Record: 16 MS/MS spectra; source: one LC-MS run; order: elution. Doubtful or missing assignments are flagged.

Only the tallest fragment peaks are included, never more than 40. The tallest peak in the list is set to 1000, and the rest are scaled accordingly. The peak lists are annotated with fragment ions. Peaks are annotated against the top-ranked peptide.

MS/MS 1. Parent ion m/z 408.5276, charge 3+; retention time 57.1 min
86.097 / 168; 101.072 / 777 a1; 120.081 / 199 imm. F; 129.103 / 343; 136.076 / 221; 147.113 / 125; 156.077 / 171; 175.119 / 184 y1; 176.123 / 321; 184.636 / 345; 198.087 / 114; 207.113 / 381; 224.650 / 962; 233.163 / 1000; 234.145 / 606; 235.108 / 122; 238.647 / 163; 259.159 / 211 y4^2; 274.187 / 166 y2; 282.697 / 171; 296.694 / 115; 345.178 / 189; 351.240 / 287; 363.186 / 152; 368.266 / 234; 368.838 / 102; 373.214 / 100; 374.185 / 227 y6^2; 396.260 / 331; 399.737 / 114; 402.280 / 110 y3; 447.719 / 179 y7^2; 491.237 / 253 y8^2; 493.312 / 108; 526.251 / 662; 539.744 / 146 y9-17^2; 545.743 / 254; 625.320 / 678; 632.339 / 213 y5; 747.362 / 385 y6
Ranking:
1. [+57.0215]-ANSFDDDKVR, medium

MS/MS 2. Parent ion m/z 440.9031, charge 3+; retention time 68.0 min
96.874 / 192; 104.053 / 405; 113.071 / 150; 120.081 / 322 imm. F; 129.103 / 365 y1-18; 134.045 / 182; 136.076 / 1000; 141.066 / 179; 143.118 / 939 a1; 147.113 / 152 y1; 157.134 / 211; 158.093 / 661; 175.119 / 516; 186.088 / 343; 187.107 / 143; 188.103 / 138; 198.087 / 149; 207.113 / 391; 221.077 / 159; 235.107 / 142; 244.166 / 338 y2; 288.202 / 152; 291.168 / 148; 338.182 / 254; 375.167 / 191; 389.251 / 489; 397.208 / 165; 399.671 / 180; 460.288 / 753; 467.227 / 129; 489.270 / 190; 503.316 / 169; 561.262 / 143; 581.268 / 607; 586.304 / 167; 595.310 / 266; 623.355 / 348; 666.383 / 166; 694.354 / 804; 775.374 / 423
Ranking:
1. [+57.0215]-ISFSANNASKPK, very low
2. ISFSANNASK[+57.0215]PK, very low
The peaks do not settle the modification site.

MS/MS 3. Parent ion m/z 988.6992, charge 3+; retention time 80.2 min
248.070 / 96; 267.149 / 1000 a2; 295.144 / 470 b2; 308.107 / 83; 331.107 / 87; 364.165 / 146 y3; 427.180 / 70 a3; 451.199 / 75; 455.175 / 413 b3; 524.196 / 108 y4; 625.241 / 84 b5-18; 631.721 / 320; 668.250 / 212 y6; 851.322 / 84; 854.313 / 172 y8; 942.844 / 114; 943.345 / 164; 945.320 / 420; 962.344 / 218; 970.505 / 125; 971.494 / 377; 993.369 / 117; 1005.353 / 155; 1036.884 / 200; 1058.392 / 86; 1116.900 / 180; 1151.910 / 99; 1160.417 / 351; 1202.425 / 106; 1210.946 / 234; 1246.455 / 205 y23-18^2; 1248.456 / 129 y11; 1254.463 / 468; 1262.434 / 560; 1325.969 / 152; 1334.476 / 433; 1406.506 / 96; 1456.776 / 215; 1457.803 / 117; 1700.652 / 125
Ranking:
1. FFC[+57.0215]STSC[+57.0215]STGH[+15.9949]ANNEPC[+57.0215]HGEGSC[+57.0215]GC[+57.0215]K, very low

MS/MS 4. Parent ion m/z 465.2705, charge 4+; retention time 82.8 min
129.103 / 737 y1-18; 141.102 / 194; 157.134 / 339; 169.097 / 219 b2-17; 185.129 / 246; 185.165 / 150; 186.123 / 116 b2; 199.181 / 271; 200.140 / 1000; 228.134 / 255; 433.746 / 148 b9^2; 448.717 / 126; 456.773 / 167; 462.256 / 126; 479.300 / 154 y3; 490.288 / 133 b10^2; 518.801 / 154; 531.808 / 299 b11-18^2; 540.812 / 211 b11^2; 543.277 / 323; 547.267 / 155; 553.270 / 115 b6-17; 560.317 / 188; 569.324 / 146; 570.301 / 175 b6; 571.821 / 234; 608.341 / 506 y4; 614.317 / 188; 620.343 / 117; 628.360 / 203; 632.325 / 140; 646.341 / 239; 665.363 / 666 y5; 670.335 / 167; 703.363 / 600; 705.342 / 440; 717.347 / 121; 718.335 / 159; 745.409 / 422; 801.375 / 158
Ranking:
1. KGQAGQKPALTIGEFK[+57.0215]K, medium

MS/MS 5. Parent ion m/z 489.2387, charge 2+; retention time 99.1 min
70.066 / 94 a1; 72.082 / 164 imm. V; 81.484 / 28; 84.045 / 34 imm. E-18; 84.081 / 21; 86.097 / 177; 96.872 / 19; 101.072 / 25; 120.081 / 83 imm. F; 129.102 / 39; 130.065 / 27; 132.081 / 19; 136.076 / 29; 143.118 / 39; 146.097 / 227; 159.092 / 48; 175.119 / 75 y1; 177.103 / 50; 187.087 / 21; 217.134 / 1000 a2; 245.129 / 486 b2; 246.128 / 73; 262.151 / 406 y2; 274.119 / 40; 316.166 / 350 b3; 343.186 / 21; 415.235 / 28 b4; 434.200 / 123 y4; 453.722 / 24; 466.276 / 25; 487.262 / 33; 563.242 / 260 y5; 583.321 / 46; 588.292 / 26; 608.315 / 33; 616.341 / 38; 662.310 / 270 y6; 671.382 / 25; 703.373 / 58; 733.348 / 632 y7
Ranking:
1. [+26.0157]-AFAVEGDSR, medium

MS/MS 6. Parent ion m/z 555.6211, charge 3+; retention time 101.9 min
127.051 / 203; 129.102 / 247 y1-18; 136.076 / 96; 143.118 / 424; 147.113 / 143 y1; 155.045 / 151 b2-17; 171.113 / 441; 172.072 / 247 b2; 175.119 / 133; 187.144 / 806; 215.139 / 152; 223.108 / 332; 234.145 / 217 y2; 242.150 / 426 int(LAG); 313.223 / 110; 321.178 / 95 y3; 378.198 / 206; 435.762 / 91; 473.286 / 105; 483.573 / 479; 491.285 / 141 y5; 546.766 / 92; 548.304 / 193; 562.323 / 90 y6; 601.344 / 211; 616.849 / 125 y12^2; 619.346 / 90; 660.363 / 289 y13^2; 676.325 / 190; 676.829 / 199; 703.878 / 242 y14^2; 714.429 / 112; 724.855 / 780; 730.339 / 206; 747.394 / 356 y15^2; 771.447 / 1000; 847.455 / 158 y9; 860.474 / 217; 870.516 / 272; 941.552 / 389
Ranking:
1. GNSSSSLK[+57.0215]GDLAGISSK, medium

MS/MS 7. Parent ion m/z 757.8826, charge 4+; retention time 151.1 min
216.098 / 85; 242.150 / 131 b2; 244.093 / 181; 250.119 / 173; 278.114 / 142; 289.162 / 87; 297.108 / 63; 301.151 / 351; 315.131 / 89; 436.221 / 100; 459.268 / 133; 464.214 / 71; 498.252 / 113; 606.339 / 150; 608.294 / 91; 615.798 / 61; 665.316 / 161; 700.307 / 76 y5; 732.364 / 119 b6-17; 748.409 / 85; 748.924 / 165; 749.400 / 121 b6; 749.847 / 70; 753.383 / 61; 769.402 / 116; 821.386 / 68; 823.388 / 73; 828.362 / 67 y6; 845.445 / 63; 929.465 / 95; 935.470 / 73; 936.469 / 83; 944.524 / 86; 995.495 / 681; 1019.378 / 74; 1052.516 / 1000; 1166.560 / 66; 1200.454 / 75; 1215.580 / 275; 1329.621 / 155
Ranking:
1. LQQLEHELQTLKQEHETLQSQYM[+15.9949]R selected as M+2, low

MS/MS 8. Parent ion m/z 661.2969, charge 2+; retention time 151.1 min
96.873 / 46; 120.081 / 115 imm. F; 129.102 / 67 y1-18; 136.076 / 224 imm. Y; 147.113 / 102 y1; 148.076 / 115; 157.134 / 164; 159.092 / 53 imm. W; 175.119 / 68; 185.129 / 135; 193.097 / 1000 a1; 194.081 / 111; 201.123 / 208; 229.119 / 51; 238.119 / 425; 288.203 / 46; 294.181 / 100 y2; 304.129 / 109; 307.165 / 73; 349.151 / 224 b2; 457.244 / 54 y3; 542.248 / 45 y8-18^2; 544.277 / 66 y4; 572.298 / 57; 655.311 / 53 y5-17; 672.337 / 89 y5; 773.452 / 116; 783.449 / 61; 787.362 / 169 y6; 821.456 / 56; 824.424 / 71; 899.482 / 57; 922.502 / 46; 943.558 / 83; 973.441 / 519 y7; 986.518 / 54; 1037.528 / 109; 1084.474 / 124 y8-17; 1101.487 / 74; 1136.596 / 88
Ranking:
1. [+57.0215]-YQWDQSYFK, medium

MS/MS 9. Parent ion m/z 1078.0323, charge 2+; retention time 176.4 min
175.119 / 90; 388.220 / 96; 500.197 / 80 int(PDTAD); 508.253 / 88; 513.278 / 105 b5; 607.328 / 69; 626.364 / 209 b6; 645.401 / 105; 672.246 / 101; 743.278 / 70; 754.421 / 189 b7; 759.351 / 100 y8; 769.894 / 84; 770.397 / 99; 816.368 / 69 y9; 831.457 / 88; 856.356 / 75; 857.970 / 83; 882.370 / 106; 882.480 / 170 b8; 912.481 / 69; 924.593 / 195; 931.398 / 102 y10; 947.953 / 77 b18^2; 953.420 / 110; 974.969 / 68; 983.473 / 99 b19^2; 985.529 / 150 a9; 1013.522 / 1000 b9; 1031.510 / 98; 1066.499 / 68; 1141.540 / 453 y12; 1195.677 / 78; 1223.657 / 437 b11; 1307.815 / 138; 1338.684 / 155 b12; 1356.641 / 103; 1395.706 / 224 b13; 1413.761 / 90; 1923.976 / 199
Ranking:
1. RGDALLQQMPIN[+0.9840]GPDTADALG selected as M+1, fairly high

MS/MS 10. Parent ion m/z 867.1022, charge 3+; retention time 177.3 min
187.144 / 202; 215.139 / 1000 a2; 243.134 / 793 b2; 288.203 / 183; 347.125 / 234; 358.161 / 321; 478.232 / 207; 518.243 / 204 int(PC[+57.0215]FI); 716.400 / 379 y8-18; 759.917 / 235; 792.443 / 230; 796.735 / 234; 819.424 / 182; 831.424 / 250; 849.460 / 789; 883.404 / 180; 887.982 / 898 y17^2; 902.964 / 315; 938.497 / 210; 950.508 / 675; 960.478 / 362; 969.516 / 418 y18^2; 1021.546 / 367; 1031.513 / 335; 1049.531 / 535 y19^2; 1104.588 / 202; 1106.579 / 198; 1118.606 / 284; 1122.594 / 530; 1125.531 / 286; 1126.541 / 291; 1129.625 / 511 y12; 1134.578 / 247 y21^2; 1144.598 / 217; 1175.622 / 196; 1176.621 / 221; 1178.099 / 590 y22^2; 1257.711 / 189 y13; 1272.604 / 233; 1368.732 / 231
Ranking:
1. IESGLC[+57.0215]YPC[+57.0215]FIKPANLGSSVGISK selected as M+2, fairly high

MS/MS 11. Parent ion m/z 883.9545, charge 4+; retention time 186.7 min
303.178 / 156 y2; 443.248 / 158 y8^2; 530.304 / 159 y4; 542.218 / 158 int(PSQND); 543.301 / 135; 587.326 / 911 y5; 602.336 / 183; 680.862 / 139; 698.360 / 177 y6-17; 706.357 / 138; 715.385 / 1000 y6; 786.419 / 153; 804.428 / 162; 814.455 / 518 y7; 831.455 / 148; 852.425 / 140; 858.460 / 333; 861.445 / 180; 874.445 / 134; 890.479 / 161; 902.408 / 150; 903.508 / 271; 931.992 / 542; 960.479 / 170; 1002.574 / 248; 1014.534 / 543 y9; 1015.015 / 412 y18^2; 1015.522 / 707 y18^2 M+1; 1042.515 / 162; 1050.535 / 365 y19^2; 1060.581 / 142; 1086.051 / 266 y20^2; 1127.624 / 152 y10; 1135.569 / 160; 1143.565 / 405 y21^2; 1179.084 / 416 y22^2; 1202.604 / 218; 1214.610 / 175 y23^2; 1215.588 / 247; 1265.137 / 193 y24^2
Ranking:
1. M[+15.9949]K[+43.0058]SVVTTVVTAADAAGRFPSQNDLEAVQGNIQR, very low
2. [+43.0058]-M[+15.9949]KSVVTTVVTAADAAGRFPSQNDLEAVQGNIQR, very low
The peaks do not settle the modification site.

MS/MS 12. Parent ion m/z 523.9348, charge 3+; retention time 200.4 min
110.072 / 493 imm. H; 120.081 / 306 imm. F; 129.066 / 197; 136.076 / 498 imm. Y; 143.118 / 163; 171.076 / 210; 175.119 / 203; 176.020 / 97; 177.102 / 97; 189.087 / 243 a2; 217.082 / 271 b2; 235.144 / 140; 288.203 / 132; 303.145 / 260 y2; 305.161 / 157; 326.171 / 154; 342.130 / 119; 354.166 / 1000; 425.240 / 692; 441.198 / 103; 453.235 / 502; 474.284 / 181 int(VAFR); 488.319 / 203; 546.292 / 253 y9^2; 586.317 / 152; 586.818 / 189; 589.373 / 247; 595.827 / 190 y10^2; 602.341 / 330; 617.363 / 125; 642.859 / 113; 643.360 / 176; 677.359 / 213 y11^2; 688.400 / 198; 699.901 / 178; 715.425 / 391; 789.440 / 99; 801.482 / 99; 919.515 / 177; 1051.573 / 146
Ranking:
1. TDYVAFRPFGIHF, medium

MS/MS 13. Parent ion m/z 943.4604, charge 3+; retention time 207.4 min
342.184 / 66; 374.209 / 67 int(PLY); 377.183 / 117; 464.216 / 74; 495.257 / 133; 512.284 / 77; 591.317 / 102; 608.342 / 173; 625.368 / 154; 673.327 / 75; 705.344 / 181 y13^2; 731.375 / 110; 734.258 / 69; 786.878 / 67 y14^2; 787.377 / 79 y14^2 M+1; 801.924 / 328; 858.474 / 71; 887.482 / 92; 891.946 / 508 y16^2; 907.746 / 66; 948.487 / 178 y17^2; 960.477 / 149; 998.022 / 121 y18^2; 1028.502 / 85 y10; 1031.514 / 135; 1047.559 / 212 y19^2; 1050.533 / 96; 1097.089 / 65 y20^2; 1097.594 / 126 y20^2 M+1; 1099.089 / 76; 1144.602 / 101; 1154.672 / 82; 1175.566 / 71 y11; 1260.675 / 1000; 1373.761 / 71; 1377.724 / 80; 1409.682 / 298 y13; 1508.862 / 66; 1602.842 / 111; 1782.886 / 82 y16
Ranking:
1. ADGM[+15.9949]DEVVVLPLYPHFSISTSGSSFR selected as M+1, fairly high

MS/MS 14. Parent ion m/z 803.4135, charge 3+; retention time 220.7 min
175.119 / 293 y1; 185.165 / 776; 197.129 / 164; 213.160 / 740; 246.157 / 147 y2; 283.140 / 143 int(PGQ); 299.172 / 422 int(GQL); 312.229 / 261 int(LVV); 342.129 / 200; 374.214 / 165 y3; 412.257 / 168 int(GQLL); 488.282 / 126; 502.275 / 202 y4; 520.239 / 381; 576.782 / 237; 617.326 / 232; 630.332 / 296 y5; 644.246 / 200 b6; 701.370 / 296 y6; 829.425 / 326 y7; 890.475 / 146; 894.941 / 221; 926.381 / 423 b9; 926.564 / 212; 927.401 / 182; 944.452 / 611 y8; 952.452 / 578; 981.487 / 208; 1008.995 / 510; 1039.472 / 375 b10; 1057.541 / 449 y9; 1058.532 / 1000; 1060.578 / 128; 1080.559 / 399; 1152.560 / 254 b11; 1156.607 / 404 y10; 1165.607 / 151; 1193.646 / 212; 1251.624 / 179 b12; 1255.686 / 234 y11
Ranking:
1. QGDEVDPGQLLVVLDQAQQQAR selected as M+1, high

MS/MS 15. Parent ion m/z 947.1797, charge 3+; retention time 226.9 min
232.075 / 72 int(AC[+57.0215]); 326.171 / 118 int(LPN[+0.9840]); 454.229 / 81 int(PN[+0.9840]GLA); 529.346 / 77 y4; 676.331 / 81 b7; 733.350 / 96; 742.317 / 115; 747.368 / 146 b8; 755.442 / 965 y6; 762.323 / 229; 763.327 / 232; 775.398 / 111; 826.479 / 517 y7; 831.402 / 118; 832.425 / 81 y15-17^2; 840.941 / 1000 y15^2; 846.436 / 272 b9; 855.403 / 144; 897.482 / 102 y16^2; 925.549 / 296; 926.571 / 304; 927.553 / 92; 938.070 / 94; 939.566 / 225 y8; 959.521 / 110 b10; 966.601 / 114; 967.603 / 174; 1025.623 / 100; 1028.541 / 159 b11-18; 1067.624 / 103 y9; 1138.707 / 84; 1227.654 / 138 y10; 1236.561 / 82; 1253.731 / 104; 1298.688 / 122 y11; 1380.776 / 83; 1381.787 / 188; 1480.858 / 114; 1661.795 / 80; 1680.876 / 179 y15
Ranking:
1. IAAAADYAVLSLPN[+0.9840]GLAC[+57.0215]QLAPELLQR, fairly high

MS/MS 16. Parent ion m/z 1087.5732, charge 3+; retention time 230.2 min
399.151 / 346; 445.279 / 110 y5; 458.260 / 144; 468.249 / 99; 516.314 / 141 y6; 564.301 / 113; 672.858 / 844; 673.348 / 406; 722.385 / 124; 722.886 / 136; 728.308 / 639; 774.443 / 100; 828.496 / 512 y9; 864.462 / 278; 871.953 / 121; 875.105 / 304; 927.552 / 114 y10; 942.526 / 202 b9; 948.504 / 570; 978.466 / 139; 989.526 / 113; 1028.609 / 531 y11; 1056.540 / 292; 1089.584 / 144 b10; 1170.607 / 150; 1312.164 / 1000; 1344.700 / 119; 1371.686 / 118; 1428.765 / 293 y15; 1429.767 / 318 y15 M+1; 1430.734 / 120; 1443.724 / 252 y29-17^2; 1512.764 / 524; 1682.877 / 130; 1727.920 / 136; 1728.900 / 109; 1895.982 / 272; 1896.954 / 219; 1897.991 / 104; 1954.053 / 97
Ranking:
1. IEITN[+0.9840]GSLLFVENGQTIDADVTVAQIAAGAVK selected as M+2, fairly high

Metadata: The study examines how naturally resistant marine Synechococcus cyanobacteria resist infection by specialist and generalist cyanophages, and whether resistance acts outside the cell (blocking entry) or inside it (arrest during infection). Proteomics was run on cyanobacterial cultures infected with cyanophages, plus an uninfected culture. Proteins extracted in 2% SDC with sonication, reduced, alkylated and digested twice with trypsin, desalted on C18 tips; label-free reverse-phase nanoLC (180 min gradient) on a Q Exactive Plus, positive mode, top-10 HCD. The sample: organism: Synechococcus; treatment: cyanophage infection. The digest was prepared with trypsin. Method used for fragmentation: HCD.